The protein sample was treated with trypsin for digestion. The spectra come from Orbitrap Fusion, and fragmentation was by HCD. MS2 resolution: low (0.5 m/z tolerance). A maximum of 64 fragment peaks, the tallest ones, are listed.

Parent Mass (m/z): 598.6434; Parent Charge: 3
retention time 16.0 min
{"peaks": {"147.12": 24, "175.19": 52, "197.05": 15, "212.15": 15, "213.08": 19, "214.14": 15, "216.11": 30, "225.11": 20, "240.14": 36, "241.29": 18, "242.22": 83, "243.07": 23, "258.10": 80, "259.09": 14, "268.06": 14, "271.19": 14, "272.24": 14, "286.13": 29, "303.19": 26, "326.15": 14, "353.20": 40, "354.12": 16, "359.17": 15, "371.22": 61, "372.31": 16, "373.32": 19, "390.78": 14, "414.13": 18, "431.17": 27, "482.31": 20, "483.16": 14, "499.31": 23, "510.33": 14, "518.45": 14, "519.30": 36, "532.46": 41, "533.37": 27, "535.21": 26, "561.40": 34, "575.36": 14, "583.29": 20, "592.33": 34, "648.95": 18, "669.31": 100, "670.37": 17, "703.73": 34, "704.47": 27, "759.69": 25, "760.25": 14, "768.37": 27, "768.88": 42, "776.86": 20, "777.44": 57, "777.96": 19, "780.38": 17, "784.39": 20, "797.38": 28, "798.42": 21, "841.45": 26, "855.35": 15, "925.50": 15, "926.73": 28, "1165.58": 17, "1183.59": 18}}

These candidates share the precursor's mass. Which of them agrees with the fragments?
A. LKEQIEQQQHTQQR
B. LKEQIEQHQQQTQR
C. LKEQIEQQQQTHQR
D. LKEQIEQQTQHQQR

It is A, LKEQIEQQQHTQQR.

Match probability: 99%
Peak labels:
y1: 175.19
y3(2+): 216.11
b2-NH3: 225.11
b2: 242.22
y2-NH3: 286.13
y2: 303.19
b3-H2O: 353.20
b3: 371.22
b3+i: 372.31
y3: 431.17
b4 or b8(2+): 499.31
y8-H2O(2+) or y12(3+): 518.45
y4: 532.46
y13(3+): 561.40
y5: 669.31
y5+i: 670.37
y12(2+): 776.86
y6-NH3: 780.38
y6: 797.38
y7: 925.50
y9-NH3: 1165.58